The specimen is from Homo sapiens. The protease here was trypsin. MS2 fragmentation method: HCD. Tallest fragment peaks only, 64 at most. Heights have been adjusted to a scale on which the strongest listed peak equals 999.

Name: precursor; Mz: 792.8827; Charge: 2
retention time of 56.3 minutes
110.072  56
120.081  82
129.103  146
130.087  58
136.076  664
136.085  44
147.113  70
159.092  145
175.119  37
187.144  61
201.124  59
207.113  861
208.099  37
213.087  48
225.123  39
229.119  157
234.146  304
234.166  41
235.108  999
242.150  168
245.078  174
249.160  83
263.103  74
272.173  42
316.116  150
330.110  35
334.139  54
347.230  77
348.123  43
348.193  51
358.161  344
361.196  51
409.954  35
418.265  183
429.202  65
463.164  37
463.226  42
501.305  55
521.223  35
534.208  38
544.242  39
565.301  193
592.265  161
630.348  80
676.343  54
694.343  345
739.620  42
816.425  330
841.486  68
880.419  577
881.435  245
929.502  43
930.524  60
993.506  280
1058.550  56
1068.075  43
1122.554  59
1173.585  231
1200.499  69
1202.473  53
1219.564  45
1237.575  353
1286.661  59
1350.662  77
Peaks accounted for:
147.11 y1
234.15 y2
347.23 y3
418.27 y4
565.30 y5
694.34 y6
880.42 y7
993.51 y8
1122.55 y9
1237.58 y10
1350.66 y11
235.11 b2
348.19 b3
463.23 b4
592.27 b5
129.10 y1-H2O
130.09 y1-NH3
501.31 y5-CH4SO
630.35 y6-CH4SO
676.34 y6-H2O
816.43 y7-CH4SO
1058.55 y9-CH4SO
1173.59 y10-CH4SO
1219.56 y10-H2O
1286.66 y11-CH4SO
207.11 a2
201.12 LS internal
229.12 ID internal
245.08 DE internal
330.11 EM(+15.99)A-H2O internal
348.12 EM(+15.99)A internal
358.16 IDE internal
463.16 WEM(+15.99) internal
521.22 YIDE internal
544.24 DELW internal
136.08 imm(Y)
159.09 imm(W)
Suggested sequence: AYIDELWEM(+15.99)ALSK
Confidence: 0.99
PTMs: oxidation on M9 | Calculated monoisotopic mass: 1583.7541 Da | Error: -2.1 ppm | Bonds covered: 11 of 12 | Protein: Exocyst complex component 6B (EXOC6B, Q9Y2D4) | Protein positions: 368-380 | Order not fixed by the main ion series: A1-Y2